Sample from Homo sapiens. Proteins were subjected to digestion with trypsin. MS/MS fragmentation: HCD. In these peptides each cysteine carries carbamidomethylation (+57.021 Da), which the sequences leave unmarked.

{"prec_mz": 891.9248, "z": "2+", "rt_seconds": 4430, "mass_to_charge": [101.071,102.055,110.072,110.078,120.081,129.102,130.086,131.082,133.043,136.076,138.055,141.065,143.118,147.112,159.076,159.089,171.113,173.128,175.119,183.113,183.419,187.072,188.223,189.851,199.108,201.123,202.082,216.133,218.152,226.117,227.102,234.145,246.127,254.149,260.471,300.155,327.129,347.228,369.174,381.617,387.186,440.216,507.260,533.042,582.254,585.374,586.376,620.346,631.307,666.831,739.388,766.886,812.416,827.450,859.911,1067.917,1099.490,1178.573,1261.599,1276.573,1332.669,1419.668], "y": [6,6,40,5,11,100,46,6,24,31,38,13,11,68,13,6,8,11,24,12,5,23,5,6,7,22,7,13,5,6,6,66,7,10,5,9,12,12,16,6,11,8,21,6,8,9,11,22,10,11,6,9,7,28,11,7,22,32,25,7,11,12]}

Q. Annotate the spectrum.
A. 147.112 -> y1+ +K, 234.145 -> y2+ +S, 347.228 -> y3+ +L, 507.260 -> y4+ +C, 620.346 -> y5+ +L, 1178.573 -> y10+, 187.072 -> b2+ +AD, 300.155 -> b3+ +L, 387.186 -> b4+ +S, 582.254 -> b11++, 1276.573 -> b12+ +L, 129.102 -> y1-H2O+, 130.086 -> y1-NH3+, 216.133 -> y2-H2O+, 369.174 -> b4-H2O+, 440.216 -> b5-H2O+, 159.076 -> a2+, 102.055 -> immonium E, 133.043 -> immonium C(cam)

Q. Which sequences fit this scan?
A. ADLSAM[+15.9949]SAERDLCLSK
Confidence in the match: 0.99
Other contenders: none

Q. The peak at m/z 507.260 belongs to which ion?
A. m/z 507.260 = y4+; the last 4 residues (CLSK), charge 1+.

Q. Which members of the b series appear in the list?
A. b2, b3, b4, b11 and b12.

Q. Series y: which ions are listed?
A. y1, y2, y3, y4, y5 and y10.